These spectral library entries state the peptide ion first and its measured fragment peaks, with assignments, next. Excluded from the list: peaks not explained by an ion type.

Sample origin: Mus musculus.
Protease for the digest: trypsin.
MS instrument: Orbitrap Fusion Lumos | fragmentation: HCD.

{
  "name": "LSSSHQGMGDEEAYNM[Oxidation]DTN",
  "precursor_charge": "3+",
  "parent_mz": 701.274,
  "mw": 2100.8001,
  "mz": [133.061,136.076,173.128,201.123,216.098,217.082,234.108,331.126,377.112,478.160,512.246,640.304,697.327,755.274,828.367,1000.418,1129.454,1258.505],
  "rel_int": [999,926,523,289,300,307,337,355,228,276,279,398,281,253,421,831,578,266],
  "ann": ["y1","Imm-Y","a2","b2","y2-H2O","y2-NH3","y2","y3-H2O","int(NM[Oxidation]D)","y4-H2O","b5","b6","b7","y6-H2O","b8","b10","b11","b12"]
}
Reliability: 99%

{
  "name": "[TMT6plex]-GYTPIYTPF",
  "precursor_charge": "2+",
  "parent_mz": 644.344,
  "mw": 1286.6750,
  "mz": [120.081,136.076,166.086,171.113,181.097,183.149,199.108,211.144,230.170,237.123,259.197,263.139,265.118,287.192,364.187,374.207,422.260,450.255,509.239,523.308,533.292,551.303,620.360,630.345,648.355,733.444,743.429,761.439,896.507,924.502,997.554,1007.539,1025.550],
  "rel_int": [17,316,29,45,34,38,39,28,79,20,15,932,22,101,46,14,149,317,19,202,169,999,34,76,59,518,14,727,240,251,54,35,38],
  "ann": ["Imm-F","Imm-Y","y1","int(TP-CO)","int(TP-H2O)","int(PI-CO)","int(TP)","int(PI)","tag ion","int(YT-CO)","a1","y2","int(YT)","b1","y3","int(PIY)","a2","b2","y4-H2O","a3","b3-H2O","b3","a4","b4-H2O","b4","a5","b5-H2O","b5","a6","b6","a7","b7-H2O","b7"]
}
Reliability: 99%

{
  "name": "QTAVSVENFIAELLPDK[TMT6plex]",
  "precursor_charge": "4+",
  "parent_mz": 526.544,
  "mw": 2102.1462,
  "mz": [120.081,157.133,185.128,201.087,213.087,226.082,230.113,230.170,234.123,244.093,262.119,294.681,301.150,314.171,351.227,376.276,382.208,383.193,391.161,400.218,427.256,469.241,487.251,491.303,568.308,588.355,697.352,701.439,715.362,811.395,812.380,814.523,829.404,958.461,959.450,976.473],
  "rel_int": [333,27,60,138,48,26,71,142,39,44,36,390,39,156,56,602,45,55,39,52,34,72,42,520,82,999,45,85,36,96,30,28,122,120,81,94],
  "ann": ["Imm-F","int(IA-CO)","int(IA)","int(AE)","b2-NH3","int(EN-H2O)","b2","tag ion","int(NF-CO)","int(EN)","int(NF)","y3++","b3","int(IAE)","y4++","y1","b4-H2O","b4-NH3","int(ENF)","b4","int(IAEL)","b5-H2O","b5","y2","b6-H2O","y3","b7-H2O","y4","b7","b8-H2O","b8-NH3","y5","b8","b9-H2O","b9-NH3","b9"]
}
Reliability: 99%